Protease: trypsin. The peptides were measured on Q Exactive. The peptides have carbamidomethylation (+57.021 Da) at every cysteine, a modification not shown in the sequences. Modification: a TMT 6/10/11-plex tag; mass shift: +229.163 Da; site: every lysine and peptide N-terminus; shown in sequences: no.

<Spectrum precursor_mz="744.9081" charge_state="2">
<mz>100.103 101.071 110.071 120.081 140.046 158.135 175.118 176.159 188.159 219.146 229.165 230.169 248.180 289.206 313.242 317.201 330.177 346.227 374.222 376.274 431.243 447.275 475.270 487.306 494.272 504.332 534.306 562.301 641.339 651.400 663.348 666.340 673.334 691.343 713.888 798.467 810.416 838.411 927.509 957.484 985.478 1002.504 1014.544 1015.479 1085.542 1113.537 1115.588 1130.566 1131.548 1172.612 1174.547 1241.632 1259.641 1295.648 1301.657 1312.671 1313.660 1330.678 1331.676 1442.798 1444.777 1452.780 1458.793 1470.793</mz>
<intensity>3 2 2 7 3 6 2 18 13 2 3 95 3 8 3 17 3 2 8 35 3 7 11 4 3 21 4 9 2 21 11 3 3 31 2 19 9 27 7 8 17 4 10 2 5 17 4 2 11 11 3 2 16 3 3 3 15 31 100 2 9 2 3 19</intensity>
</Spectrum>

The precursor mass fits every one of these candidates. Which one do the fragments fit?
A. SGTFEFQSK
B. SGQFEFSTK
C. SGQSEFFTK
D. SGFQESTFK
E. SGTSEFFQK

Best fit: E
The counts of b and y ions that match are 8 for A, 7 for B, 7 for C, 6 for D and 16 for E.

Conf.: near certain
Peak labels:
* 101.071 = Imm-Q
* 120.081 = Imm-F
* 230.169 = tag ion
* 289.206 = a_1
* 317.201 = b_1
* 346.227 = a_2
* 374.222 = b_2
* 376.274 = y_1
* 447.275 = a_3
* 475.270 = b_3
* 487.306 = y_2-NH3
* 504.332 = y_2
* 534.306 = a_4
* 562.301 = b_4
* 651.400 = y_3
* 663.348 = a_5
* 673.334 = b_5-H2O
* 691.343 = b_5
* 798.467 = y_4
* 810.416 = a_6
* 838.411 = b_6
* 927.509 = y_5
* 957.484 = a_7
* 985.478 = b_7
* 1014.544 = y_6
* 1085.542 = a_8
* 1113.537 = b_8
* 1115.588 = y_7
* 1172.612 = y_8